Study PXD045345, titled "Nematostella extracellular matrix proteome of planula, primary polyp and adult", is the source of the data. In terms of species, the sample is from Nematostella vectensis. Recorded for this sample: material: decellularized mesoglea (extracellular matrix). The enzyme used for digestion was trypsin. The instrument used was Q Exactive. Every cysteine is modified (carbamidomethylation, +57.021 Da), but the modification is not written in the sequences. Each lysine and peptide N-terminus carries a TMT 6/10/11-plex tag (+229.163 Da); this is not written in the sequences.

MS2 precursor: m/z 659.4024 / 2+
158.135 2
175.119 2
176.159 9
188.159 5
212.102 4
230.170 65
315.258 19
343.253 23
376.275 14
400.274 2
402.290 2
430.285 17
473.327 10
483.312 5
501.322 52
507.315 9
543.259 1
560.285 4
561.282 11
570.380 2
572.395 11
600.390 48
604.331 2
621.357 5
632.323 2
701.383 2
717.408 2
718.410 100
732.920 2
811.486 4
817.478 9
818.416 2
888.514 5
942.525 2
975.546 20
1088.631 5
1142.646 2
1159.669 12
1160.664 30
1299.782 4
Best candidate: ISAVPNMK [99%]
Mods: only the fixed ones
Monoisotopic mass: 1316.7892 Da
Precursor error: +0.8 ppm
Protein: Large ribosomal subunit protein eL6 (NEMVEDRAFT_v1g236919, A7S4S4)
Protein positions: 217-224
Species: Nematostella vectensis
Measured neutral mass: 1316.790 Da
Fragment assignments: internal PN at 212.102 | cleaved tag at 230.170 | a1 at 315.258 | b1 at 343.253 | y1 at 376.275 | a2 at 402.290 | b2 at 430.285 | a3 at 473.327 | b3-H2O at 483.312 | b3 at 501.322 | y2 at 507.315 | a4 at 572.395 | b4 at 600.390 | y3-NH3 at 604.331 | y3 at 621.357 | y4-NH3 at 701.383 | y4 at 718.410 | b6 at 811.486 | y5 at 817.478 | y6 at 888.514 | b7 at 942.525 | y7 at 975.546